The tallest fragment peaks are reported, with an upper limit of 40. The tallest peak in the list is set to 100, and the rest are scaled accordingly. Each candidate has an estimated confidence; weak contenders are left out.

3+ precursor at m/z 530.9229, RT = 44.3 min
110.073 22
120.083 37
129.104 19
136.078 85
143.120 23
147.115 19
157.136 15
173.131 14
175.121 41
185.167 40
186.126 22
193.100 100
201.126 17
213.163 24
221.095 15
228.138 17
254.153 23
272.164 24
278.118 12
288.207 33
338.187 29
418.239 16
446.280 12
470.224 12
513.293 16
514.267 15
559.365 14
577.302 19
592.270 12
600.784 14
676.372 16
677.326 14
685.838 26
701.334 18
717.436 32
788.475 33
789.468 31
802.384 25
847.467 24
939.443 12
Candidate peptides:
#1 GYGIFNHTYAEYR: confident
Mods: none | Calculated mass: 1589.7263 Da | Mass error: +12.9 ppm | Matched intensity: 48% | Backbone bonds with an ion: 8 of 12 | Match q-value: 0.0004
Matched peaks:
193.100 a2
136.078 Y immonium
175.121 y1
120.083 F immonium
338.187 y2
685.838 y11^2
802.384 y6
110.073 H immonium
701.334 y5
221.095 b2
600.784 y9^2
677.326 y11-NH3^2
278.118 b3
592.270 y9-NH3^2
470.224 y7^2
939.443 y7

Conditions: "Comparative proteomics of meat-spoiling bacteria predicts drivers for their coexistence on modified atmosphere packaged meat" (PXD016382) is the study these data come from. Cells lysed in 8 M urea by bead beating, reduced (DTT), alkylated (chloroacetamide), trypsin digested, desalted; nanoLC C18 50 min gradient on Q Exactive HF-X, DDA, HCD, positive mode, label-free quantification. Sample conditions: material: bacterial cells; medium: meat simulation medium; time: exponential growth phase. Digest: trypsin. Run on Q Exactive HF-X, fragmented with HCD.